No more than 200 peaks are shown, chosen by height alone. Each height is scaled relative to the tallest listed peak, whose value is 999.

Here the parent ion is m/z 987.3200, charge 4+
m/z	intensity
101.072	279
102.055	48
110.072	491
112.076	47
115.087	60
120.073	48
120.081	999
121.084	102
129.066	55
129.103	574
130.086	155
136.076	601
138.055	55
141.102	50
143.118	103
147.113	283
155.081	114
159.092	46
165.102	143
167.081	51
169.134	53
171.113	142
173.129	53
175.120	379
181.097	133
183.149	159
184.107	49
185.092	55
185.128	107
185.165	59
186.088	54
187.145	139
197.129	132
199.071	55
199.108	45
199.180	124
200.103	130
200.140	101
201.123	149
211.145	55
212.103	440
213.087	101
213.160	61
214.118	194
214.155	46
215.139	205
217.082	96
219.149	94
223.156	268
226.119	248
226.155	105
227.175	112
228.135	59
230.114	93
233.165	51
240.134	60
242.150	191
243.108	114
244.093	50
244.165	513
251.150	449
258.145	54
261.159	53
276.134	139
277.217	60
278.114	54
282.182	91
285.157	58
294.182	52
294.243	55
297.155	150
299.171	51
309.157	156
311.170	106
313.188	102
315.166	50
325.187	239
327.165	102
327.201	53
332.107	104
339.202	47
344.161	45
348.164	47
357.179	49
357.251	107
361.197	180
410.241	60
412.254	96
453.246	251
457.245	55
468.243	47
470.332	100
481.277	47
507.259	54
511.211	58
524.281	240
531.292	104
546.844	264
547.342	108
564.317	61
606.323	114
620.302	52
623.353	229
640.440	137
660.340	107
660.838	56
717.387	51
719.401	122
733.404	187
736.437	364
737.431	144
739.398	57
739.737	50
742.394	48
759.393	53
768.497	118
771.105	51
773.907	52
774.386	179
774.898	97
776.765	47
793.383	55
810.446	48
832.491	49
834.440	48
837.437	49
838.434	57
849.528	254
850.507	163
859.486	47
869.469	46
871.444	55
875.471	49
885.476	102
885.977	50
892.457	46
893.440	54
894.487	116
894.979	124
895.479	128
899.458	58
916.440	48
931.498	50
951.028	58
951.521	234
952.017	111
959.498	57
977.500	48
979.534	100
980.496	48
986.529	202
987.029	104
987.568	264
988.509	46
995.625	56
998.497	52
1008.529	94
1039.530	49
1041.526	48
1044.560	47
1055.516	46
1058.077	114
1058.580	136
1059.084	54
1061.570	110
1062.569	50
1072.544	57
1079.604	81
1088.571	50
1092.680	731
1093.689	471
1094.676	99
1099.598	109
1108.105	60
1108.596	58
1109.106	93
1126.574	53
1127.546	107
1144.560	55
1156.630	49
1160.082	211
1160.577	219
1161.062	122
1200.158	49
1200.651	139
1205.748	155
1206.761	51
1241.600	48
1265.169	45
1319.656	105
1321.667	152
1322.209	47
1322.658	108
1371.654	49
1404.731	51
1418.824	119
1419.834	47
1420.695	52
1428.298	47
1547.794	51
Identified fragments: {"101.072": "imm(Q)", "102.055": "imm(E)", "110.072": "imm(H)", "129.103": "y1-H2O", "130.086": "y1-NH3", "147.113": "y1", "214.118": "int GGV", "223.156": "a2", "226.155": "y2-H2O", "228.135": "int LGG", "240.134": "int GVT-H2O", "243.108": "int QGG", "244.165": "y2", "251.150": "b2", "258.145": "int GVT", "299.171": "int QAV", "313.188": "int QLA", "315.166": "int GGVT", "325.187": "int LPN", "327.201": "int LGGV", "357.251": "y3", "361.197": "b3-H2O", "412.254": "int IQAV", "453.246": "int PNIQ", "470.332": "y4", "524.281": "int PNIQA", "531.292": "b9 2+", "546.844": "y10 2+", "547.342": "y10 2+ isotope", "623.353": "int PNIQAV", "640.440": "y6", "660.340": "b11 2+", "660.838": "b11 2+ isotope", "739.398": "b20 3+", "739.737": "b20 3+ isotope", "768.497": "y7", "774.386": "b13 2+", "838.434": "b14 2+", "951.521": "b16 2+", "952.017": "b16 2+ isotope", "995.625": "y9", "1008.529": "b18 2+", "1044.560": "b9-NH3", "1058.077": "b19 2+", "1058.580": "b19 2+ isotope", "1059.084": "b19 2+ 2nd isotope", "1061.570": "b9", "1062.569": "b9 isotope", "1092.680": "y10", "1093.689": "y10 isotope", "1099.598": "b20-H2O 2+", "1156.630": "b21-NH3 2+", "1200.651": "b22 2+", "1205.748": "y11", "1206.761": "y11 isotope", "1319.656": "b11", "1547.794": "b13"}
Top candidate: HLQLAIRNDEELN[+0.9840]KLLGGVTIAQGGVLPNIQAVLLPK (50%) / HLQLAIRNDEELNKLLGGVTIAQGGVLPNIQAVLLPK with an M+1 precursor (25%) / HLQLAIRNDEELNKLLGGVTIAQ[+0.9840]GGVLPNIQAVLLPK (10%)
Measured neutral mass: 3945.251 Da

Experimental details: The origin of the sample is Homo sapiens. Experimental condition: material: peripheral blood mononuclear cells; treatment: untreated control; extract: nuclear proteins; method: Q Exactive LC-MS/MS. Digestion protease: trypsin. Frag. method: HCD.